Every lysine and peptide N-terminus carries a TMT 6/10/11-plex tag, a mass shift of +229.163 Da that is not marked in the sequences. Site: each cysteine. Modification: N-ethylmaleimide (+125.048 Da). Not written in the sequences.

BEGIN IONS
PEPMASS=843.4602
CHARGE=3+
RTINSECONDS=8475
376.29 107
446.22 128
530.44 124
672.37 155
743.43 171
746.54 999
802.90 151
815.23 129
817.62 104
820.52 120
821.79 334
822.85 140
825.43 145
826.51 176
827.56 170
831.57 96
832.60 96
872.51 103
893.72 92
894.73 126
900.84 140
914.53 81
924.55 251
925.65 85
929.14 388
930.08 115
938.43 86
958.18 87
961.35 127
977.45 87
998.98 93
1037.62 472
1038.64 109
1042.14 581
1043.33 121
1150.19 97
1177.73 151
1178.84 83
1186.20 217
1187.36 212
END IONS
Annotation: y8 (827.56), y9 +P (924.55), y10 +L (1037.62), y18^2 (893.72), y19^2 +A (929.14), y21^2 +PE (1042.14), b2 +SE (446.22), b4 +PE (672.37), b5 +A (743.43), b13^2 (746.54), b14^2 +L (802.90), b22^2 (1177.73), y9 iso1 (925.65), y10 iso1 (1038.64)
Top candidate: SEPEAPGSALSVDLPGLLGQLAR + a sodium ion in place of a proton (+21.982 Da) (site open)
Conf.: toss-up, 40%
Alternative assignments: something else, toss-up, 60%

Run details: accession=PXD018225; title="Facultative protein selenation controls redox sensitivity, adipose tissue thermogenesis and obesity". Sample from Mus musculus. Protease used: trypsin. MS2 spectra: CID, acquired on LTQ Orbitrap Velos. Fragment masses are of low resolution, good to about 0.5 m/z.